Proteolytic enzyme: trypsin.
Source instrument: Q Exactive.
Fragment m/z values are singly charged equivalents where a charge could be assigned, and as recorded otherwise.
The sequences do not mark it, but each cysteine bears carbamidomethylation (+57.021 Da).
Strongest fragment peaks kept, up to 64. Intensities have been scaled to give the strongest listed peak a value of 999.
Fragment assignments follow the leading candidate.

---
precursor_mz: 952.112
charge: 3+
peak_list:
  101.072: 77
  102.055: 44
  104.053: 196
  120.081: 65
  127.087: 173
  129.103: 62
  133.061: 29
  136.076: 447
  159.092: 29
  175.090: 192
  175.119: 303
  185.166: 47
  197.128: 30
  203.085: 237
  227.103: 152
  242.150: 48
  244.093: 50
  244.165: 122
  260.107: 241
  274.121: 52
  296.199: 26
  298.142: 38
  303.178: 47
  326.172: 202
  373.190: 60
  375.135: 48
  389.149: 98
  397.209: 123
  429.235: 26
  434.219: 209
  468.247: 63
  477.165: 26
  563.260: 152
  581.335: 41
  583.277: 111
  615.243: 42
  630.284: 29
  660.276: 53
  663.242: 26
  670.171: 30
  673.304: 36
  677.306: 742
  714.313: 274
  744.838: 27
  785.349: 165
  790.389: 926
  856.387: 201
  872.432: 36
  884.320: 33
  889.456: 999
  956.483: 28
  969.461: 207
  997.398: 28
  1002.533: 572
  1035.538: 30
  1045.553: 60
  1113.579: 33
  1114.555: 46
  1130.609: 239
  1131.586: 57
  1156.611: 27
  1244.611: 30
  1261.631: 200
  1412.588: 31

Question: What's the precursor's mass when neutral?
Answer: M = (m/z − 1.00728) × 3 = 2853.314 Da.

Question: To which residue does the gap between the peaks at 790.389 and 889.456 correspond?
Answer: The gap amounts to 99.067; the matching residue is valine (V) at residue mass 99.068.

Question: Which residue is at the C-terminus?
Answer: The residue is arginine (R).

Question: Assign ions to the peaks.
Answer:
m/z 175.12: y1 +R
m/z 303.18: y2 +Q
m/z 434.22: y3 +M
m/z 563.26: y4 +E
m/z 677.31: y5 +N
m/z 790.39: y6 +L
m/z 889.46: y7 +V
m/z 1002.53: y8 +L
m/z 1130.61: y9 +Q
m/z 1261.63: y10 +M
m/z 203.09: b2 +AM
m/z 274.12: b3 +A
m/z 389.15: b4 +D
m/z 615.24: b6 +PE
m/z 714.31: b7 +V
m/z 785.35: b8 +A
m/z 856.39: b9 +A
m/z 969.46: b10 +I
m/z 660.28: y5-NH3
m/z 872.43: y7-NH3
m/z 1113.58: y9-NH3
m/z 1244.61: y10-NH3
m/z 175.09: a2
m/z 227.10: internal PE
m/z 242.15: internal QL
m/z 244.09: internal QD
m/z 260.11: internal MQ
m/z 326.17: internal PEV
m/z 373.19: internal IMQ
m/z 375.14: internal MQD
m/z 397.21: internal PEVA
m/z 468.25: internal PEVAA
m/z 101.07: imm Q
m/z 102.06: imm E
m/z 104.05: imm M
m/z 136.08: imm Y

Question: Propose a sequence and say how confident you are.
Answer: AMADPEVAAIMQDSYMQLVLNEMQR [0.99]

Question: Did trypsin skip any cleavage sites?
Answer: No site was missed.

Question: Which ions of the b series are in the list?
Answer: b2, b3, b4, b6, b7, b8, b9 and b10.

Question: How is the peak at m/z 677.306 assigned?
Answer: m/z 677.306 = y5; the last 5 residues (NEMQR), charge 1+.

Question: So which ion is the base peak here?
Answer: m/z 889.456, ion y7, the last 7 residues (VLNEMQR), charge 1+.